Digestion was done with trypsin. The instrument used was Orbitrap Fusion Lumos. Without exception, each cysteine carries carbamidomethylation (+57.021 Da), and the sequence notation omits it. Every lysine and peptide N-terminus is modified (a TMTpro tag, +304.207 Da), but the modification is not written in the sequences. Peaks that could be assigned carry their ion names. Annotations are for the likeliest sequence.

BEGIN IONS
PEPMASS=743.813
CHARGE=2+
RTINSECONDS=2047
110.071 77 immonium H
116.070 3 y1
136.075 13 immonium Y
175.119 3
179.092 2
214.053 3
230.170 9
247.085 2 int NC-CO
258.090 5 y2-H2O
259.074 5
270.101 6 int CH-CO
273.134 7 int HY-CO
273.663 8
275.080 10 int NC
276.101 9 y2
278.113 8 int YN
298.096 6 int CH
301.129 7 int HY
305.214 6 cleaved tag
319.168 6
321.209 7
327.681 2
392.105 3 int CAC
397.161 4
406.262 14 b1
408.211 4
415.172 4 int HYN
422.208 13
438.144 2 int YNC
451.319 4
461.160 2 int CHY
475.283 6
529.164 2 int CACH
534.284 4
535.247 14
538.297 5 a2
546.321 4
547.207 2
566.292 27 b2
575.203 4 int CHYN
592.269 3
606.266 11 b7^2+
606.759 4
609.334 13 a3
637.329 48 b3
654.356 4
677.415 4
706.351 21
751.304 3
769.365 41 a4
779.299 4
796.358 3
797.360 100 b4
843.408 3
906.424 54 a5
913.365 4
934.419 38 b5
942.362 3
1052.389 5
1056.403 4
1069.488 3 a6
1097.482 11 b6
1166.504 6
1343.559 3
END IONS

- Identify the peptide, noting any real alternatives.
  TCACHYNCP
Match confidence: very high

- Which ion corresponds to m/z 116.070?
  The signal at m/z 116.070 is annotated y1: the last residue (P), charge 1+.